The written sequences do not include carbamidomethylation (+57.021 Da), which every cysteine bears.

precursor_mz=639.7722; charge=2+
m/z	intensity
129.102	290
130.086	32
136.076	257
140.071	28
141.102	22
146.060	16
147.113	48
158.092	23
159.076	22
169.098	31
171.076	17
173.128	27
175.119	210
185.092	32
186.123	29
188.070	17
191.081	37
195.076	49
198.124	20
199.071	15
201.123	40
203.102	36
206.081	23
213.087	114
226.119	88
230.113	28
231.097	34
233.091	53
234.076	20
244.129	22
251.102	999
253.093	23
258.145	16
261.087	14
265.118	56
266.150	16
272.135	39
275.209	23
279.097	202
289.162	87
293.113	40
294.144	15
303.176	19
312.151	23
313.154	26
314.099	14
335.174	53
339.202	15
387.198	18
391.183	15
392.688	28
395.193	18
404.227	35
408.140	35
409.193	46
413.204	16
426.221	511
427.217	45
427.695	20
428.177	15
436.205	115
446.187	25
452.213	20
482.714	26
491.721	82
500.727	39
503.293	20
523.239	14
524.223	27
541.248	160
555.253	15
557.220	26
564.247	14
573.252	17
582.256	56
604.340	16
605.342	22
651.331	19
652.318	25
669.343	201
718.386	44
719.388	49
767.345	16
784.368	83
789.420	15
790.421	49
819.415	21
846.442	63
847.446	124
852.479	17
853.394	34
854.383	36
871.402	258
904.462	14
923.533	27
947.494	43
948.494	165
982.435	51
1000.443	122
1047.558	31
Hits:
- DYESDKDHNR | high
Mods: none
Error: +2.0 ppm
Intensity explained: 64%
Bond coverage: 9 of 9
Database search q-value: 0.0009
Protein's organism: Treponema denticola
Observed mass: 1277.530 Da
Fragment assignments:
m/z 136.076: Y immonium
m/z 158.092: y1-NH3+
m/z 175.119: y1+
m/z 244.129: int DK
m/z 251.102: a2+
m/z 253.093: int DH
m/z 261.087: b2-H2O+
m/z 265.118: int YE-CO
m/z 272.135: y2-NH3+
m/z 279.097: b2+
m/z 289.162: y2+
m/z 293.113: int YE
m/z 335.174: y5++
m/z 392.688: y6++
m/z 408.140: b3+
m/z 409.193: y3-NH3+
m/z 426.221: y3+
m/z 427.695: y7-NH3++
m/z 436.205: y7++
m/z 446.187: int SDKD
m/z 491.721: y8-H2O++
m/z 500.727: y8++
m/z 523.239: y4-H2O+
m/z 524.223: y4-NH3+
m/z 541.248: y4+
m/z 573.252: y9-H2O++
m/z 582.256: y9++
m/z 651.331: y5-H2O+
m/z 652.318: y5-NH3+
m/z 669.343: y5+
m/z 767.345: y6-NH3+
m/z 784.368: y6+
m/z 853.394: y7-H2O+
m/z 854.383: y7-NH3+
m/z 871.402: y7+
m/z 982.435: y8-H2O+
m/z 1000.443: y8+

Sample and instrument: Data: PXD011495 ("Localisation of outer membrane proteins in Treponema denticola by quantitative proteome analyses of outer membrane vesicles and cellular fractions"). The sample was sourced from Treponema denticola ATCC 35405. Digestion: trypsin. Analysis was carried out on Q Exactive.